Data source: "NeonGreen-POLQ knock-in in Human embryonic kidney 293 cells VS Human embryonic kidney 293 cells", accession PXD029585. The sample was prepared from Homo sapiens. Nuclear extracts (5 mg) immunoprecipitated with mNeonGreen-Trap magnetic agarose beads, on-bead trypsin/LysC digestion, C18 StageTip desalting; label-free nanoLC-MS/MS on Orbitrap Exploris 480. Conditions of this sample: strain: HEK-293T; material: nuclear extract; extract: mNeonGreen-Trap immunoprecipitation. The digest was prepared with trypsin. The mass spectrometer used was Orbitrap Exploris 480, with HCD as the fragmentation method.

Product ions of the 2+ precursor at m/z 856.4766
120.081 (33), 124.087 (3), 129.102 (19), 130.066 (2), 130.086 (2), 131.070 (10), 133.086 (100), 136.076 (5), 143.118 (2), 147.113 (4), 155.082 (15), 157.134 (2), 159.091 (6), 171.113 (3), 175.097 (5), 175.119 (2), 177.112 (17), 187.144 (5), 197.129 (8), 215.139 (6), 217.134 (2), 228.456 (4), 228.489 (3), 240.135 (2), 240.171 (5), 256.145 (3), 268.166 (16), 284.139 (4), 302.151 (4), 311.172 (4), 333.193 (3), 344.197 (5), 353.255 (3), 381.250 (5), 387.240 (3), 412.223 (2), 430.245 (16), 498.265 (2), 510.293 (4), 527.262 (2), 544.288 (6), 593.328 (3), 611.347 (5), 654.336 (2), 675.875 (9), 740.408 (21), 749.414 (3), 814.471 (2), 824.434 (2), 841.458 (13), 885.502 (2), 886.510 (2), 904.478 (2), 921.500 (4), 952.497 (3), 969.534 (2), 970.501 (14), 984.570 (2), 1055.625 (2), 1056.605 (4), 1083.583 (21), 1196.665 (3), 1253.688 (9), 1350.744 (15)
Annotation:
* 120.081 = F immonium
* 129.102 = y1-H2O
* 130.086 = y1-NH3
* 143.118 = internal GI-CO
* 147.113 = y1
* 155.082 = internal PG
* 159.091 = W immonium
* 171.113 = internal GI
* 187.144 = a2
* 197.129 = b2-H2O
* 215.139 = b2
* 256.145 = internal PW-CO
* 268.166 = internal PGI
* 284.139 = internal PW
* 302.151 = internal FPG
* 311.172 = internal PVN
* 333.193 = y2
* 344.197 = b3-H2O
* 381.250 = internal PGIL
* 412.223 = y7-H2O²⁺
* 430.245 = y3
* 510.293 = internal PGILE
* 527.262 = y4-NH3
* 544.288 = y4
* 675.875 = y12²⁺
* 740.408 = y6
* 749.414 = y13²⁺
* 824.434 = y7-NH3
* 841.458 = y7
* 952.497 = y8-H2O
* 970.501 = y8
* 1083.583 = y9
* 1196.665 = y10
* 1253.688 = y11
* 1350.744 = y12
Peptide: LTFPGILETPVNPWK - 99%
Modified residues: none
Elemental formula: C83H126N18O21
Error: +2.4 ppm
Matched intensity: 59%
Bond coverage: 12 of 14
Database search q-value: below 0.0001
Organism: Homo sapiens
Order not fixed by the main ion series: L1-T2, P10-V11